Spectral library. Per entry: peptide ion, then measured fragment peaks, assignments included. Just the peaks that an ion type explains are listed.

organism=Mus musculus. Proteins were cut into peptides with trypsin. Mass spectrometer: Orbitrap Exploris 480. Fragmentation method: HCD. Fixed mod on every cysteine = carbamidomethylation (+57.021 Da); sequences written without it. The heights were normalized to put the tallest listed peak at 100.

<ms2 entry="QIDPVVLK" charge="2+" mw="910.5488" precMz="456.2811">
<MZ>129.102 130.086 147.113 214.155 224.139 225.123 242.187 260.196 278.196 296.196 312.155 339.166 359.266 409.282 411.224 436.218 437.203 447.276 458.332 535.287 555.386 634.357 670.414</MZ>
<ab>87 57 100 43 14 29 11 64 36 36 35 37 38 10 26 13 13 24 19 51 89 41 37</ab>
<label>"y1-H2O" "y1-NH3" "y1" "a2" "b2-H2O" "b2-NH3" "y2-H2O" "y2" "y5++" "int PVV" "int DPV" "b3-H2O" "y3" "int PVVL" "int DPVV" "b4-H2O" "b4-NH3" "parent-H2O++" "y4" "b5-H2O" "y5" "b6-H2O" "y6"</label>
</ms2>
Estimated confidence: 99%